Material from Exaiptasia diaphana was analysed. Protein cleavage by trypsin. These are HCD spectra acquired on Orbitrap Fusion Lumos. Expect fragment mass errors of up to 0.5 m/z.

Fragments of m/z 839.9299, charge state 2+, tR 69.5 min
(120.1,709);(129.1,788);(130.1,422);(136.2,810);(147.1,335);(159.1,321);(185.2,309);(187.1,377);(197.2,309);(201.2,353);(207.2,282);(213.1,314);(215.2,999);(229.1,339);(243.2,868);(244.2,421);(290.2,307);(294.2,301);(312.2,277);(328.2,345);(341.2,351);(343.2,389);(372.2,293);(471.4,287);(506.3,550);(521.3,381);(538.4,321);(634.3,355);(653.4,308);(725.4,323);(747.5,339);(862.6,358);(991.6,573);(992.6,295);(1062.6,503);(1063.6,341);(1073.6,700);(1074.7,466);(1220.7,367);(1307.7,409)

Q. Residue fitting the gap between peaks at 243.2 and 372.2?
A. Between the peaks lies a gap of 129.0, matching glutamate (E), for which the residue mass is 129.0.

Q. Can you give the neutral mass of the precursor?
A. The value is 1677.845 Da, the product of (m/z − 1.00728) and 2.

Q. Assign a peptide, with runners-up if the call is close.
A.
  LEESGTAEDILNIFK: 0.99

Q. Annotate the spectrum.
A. 147.1 (y(1)), 294.2 (y(2)), 521.3 (y(4)), 634.3 (y(5)), 747.5 (y(6)), 862.6 (y(7)), 991.6 (y(8)), 1062.6 (y(9)), 1220.7 (y(11)), 1307.7 (y(12)), 243.2 (b(2)), 372.2 (b(3)), 129.1 (y(1)-18), 215.2 (a(2)), 120.1 (imm. F), 992.6 (y(8) 13C), 1063.6 (y(9) 13C)

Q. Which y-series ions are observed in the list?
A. y1, y2, y4, y5, y6, y7, y8, y9, y11 and y12.

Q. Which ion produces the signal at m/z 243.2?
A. m/z 243.2, ion b(2), the first 2 residues (LE), charge 1+.